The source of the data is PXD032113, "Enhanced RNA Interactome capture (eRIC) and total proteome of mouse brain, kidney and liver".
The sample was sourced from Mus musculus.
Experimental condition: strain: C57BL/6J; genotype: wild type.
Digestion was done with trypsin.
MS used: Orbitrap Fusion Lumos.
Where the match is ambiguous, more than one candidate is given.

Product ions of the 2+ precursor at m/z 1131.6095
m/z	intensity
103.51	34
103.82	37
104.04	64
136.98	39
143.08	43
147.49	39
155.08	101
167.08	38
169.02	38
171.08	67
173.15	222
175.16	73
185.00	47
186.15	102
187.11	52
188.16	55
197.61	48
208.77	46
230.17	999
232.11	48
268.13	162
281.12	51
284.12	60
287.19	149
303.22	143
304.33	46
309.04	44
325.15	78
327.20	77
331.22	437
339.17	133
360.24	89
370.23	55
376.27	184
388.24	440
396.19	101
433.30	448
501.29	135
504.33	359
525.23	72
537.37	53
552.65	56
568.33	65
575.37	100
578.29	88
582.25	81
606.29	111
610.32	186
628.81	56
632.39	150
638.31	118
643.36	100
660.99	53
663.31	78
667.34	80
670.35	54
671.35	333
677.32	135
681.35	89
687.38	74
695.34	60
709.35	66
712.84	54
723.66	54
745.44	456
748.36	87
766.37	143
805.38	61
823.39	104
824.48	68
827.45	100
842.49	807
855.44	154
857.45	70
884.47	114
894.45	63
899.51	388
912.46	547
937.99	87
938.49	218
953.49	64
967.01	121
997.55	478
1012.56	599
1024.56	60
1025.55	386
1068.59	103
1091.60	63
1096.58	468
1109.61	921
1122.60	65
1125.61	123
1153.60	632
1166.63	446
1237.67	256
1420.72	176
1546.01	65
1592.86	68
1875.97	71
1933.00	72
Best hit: (tmt)-TGP(ox)P(ox)GPSGIAGPP(ox)GPP(ox)GAAGK(tmt) (confidence 75%)
Peak annotations: 376.27 [y1], 433.30 [y2], 504.33 [y3], 575.37 [y4], 632.39 [y5], 745.44 [y6], 842.49 [y7], 899.51 [y8], 1012.56 [y9], 1109.61 [y10], 1166.63 [y11], 1237.67 [y12], 937.99 [y19²⁺], 331.22 [b1], 388.24 [b2], 501.29 [b3], 671.35 [b5], 855.44 [b7], 912.46 [b8], 1025.55 [b9], 1096.58 [b10], 1153.60 [b11], 1420.72 [b14], 370.23 [b2-H2O], 894.45 [b8-H2O], 303.22 [a1], 360.24 [a2], 643.36 [a5], 827.45 [a7], 884.47 [a8], 997.55 [a9], 1068.59 [a10], 1125.61 [a11], 1122.60 [precursor-H2O²⁺], 143.08 [internal AA], 155.08 [internal GP], 171.08 [internal GP(ox)], 268.13 [internal P(ox)GP], 284.12 [internal GP(ox)P(ox)], 325.15 [internal GPP(ox)G], 339.17 [internal AGPP(ox)], 525.23 [internal P(ox)P(ox)GPSG], 230.17 [intact tag]